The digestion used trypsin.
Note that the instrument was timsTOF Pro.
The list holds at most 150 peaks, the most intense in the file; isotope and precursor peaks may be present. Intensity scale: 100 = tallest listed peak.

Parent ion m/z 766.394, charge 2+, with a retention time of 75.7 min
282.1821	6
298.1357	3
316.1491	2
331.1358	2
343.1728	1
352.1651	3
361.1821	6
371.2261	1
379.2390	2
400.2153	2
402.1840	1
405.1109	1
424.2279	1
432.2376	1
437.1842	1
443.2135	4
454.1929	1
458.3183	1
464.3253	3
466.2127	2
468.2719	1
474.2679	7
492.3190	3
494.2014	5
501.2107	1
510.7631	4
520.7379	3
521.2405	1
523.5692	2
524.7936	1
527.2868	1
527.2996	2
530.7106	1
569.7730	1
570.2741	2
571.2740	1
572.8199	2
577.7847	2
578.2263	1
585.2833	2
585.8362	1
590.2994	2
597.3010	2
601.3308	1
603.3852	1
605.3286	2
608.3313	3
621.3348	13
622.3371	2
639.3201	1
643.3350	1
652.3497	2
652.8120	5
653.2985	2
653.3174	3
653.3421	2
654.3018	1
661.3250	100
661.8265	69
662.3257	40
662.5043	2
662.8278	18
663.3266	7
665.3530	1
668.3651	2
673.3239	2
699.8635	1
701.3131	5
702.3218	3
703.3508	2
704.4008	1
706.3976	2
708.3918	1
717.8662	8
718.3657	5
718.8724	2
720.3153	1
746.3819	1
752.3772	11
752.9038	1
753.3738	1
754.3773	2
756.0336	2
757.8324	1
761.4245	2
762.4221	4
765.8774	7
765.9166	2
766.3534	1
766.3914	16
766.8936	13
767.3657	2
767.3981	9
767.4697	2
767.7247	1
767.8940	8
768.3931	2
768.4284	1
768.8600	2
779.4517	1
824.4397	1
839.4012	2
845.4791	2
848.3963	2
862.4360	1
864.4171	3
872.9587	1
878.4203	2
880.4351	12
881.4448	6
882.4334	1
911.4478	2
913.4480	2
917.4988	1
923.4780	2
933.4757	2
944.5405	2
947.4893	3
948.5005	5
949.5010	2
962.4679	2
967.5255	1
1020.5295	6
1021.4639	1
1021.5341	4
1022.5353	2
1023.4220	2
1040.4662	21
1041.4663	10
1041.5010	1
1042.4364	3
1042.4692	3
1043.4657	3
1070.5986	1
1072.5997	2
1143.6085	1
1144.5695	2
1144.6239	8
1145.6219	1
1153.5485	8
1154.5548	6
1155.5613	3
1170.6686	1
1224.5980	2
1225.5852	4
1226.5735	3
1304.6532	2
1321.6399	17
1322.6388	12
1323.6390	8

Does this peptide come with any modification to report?
Yes. Reportable: carbamidomethylation on C6.

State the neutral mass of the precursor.
The value is 1530.773 Da, the product of (m/z − 1.00728) and 2.

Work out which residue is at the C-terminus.
R = arginine.

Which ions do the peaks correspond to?
internal IPA = 282.1821, y3-H2O = 343.1728, y3 = 361.1821, b4 = 379.2390, internal LC[+57.0215]Q = 402.1840, a5 = 464.3253, y4 = 474.2679, b5 = 492.3190, y8^2 = 520.7379, y8^2 13C = 521.2405, internal PALC[+57.0215]Q = 570.2741, internal PALC[+57.0215]Q 13C = 571.2740, y5 = 621.3348, y5 13C = 622.3371, b6 = 652.3497, y11-NH3^2 = 652.8120, y11-NH3^2 13C = 653.3174, y11^2 = 661.3250, y11^2 13C = 661.8265, y11^2 13C2 = 662.3257, y11^2 13C3 = 662.8278, internal PALC[+57.0215]QM = 701.3131, internal PALC[+57.0215]QM 13C = 702.3218, y12^2 = 717.8662, y12^2 13C = 718.3657, y12^2 13C2 = 718.8724, y6 = 752.3772, y6 13C = 753.3738, precursor^2 = 766.3914, precursor^2 13C = 766.8936, precursor^2 13C2 = 767.3981, precursor^2 13C3 = 767.8940, y7 = 880.4351, y7 13C = 881.4448, b8 = 911.4478, y8 = 1040.4662, y8 13C = 1041.4663, y8 13C2 = 1042.4692, y8 13C3 = 1043.4657, y9 = 1153.5485, y9 13C = 1154.5548, y9 13C2 = 1155.5613, y10 = 1224.5980, y11 = 1321.6399, y11 13C = 1322.6388, y11 13C2 = 1323.6390

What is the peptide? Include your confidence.
PIPALC[+57.0215]QMFIADR
Assignment confidence: 99%

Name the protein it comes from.
RING-type E3 ubiquitin transferase (XAT740_LOCUS10163, A0A814CIG0, Adineta ricciae), residues 865 to 877; number of other genes with the same peptide: 9.